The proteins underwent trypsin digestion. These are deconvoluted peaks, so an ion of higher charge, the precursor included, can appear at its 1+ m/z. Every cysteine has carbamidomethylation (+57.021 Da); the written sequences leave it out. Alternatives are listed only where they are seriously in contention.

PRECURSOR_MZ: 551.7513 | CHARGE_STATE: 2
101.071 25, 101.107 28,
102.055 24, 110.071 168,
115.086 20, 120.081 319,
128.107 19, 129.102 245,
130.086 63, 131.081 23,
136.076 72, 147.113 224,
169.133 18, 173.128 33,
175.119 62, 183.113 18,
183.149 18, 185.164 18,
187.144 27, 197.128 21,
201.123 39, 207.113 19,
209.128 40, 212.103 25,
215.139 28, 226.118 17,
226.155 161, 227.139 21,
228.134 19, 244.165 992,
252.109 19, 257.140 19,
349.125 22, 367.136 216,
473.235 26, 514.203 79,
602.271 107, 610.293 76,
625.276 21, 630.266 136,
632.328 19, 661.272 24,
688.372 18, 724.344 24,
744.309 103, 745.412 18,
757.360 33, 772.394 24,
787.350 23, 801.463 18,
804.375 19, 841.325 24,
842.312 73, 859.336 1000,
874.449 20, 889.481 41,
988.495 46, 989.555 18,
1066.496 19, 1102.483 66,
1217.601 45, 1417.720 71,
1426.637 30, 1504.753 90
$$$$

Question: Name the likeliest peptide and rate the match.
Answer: [Gln->pyro-Glu]-QSFFHNDPK, probability 0.99

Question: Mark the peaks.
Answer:
| m/z | ion |
|---|---|
| 147.113 | y1 |
| 244.165 | y2 |
| 473.235 | y4 |
| 610.293 | y5 |
| 757.360 | y6 |
| 630.266 | b5 |
| 744.309 | b6 |
| 859.336 | b7 |
| 129.102 | y1-H2O |
| 130.086 | y1-NH3 |
| 226.155 | y2-H2O |
| 227.139 | y2-NH3 |
| 841.325 | b7-H2O |
| 842.312 | b7-NH3 |
| 602.271 | a5 |
| 252.109 | internal HN |
| 367.136 | internal HND |
| 514.203 | internal FHND |
| 101.071 | imm. Q |
| 101.107 | imm. K |
| 110.071 | imm. H |
| 120.081 | imm. F |

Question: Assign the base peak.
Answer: Identity of m/z 859.336: b7 - the first 7 residues (QSFFHND), charge 1+.